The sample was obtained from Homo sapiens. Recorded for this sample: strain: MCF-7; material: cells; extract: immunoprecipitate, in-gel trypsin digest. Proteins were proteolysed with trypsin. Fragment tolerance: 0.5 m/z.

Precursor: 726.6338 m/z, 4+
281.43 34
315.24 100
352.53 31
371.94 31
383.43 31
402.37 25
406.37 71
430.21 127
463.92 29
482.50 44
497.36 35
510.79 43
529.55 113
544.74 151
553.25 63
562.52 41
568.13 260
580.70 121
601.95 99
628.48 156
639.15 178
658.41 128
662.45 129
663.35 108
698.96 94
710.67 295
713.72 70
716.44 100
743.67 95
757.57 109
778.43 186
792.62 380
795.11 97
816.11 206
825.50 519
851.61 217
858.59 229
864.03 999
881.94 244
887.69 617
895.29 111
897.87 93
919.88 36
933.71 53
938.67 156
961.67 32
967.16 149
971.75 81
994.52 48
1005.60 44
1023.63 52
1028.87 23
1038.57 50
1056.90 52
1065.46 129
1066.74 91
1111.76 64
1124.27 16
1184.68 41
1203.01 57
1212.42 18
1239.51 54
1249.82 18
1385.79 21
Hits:
  (+26)-KNHEEEVKGLQAQIASSGLTVEVDAPK (confidence 65%)
Neutral mass: 2902.506 Da
Peak labels: 315.24 (y3), 430.21 (y4), 529.55 (y5), 658.41 (y6), 757.57 (y7), 858.59 (y8), 971.75 (y9), 601.95 (y12^2+), 406.37 (b3), 510.79 (b8^2+), 816.11 (b14^2+), 544.74 (b14^3+), 851.61 (b15^2+), 568.13 (b15^3+), 895.29 (b16^2+), 938.67 (b17^2+), 967.16 (b18^2+), 1023.63 (b19^2+), 792.62 (b22^3+), 825.50 (b23^3+), 864.03 (b24^3+), 887.69 (b25^3+), 1184.68 (y12-18), 628.48 (y13-18^2+), 933.71 (y19-18^2+), 1111.76 (y22-18^2+), 1065.46 (b20-18^2+)